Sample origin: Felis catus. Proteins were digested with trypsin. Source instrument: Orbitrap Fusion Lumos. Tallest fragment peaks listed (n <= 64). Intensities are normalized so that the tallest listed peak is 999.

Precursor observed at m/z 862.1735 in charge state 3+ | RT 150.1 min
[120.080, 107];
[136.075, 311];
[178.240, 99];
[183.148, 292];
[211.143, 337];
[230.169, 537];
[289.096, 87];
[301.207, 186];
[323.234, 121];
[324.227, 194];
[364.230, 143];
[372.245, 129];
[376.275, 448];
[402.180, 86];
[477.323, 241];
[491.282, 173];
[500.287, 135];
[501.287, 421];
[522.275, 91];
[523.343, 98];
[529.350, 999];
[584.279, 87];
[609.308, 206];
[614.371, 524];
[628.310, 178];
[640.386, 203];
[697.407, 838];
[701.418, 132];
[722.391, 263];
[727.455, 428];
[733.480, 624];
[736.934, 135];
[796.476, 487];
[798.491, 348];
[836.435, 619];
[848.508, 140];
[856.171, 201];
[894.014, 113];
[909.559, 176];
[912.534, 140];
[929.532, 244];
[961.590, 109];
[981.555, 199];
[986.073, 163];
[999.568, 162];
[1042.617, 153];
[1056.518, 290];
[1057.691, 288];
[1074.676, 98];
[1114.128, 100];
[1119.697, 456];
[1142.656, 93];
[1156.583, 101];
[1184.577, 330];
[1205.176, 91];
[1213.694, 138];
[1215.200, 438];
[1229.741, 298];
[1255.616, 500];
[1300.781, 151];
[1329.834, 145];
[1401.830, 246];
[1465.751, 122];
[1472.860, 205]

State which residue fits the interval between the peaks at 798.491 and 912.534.
Difference 114.043, in line with asparagine (N) (residue mass 114.043).

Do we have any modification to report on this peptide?
Yes, specifically a TMT 6/10/11-plex tag on the N-terminus and a TMT 6/10/11-plex tag on K21.

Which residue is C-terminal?
Lysine [K].

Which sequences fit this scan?
(+229.16)-AAELIANSLATAGDGLIELRK(+229.16) [firm]

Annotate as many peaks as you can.
y1 = 376.28, y3^2 = 323.23, y7 = 1057.69, y7^2 = 529.35, y9 = 1229.74, y10 = 1300.78, y11 = 1401.83, y11^2 = 701.42, y12 = 1472.86, y12^2 = 736.93, y15^2 = 894.01, y16^2 = 929.53, y17^2 = 986.07, y18^2 = 1042.62, y20^2 = 1142.66, b1 = 301.21, b2 = 372.25, b3 = 501.29, b4 = 614.37, b5 = 727.46, b6 = 798.49, b7 = 912.53, b8 = 999.57, b8-H2O = 981.56, prec-H2O^3 = 856.17, whole tag = 230.17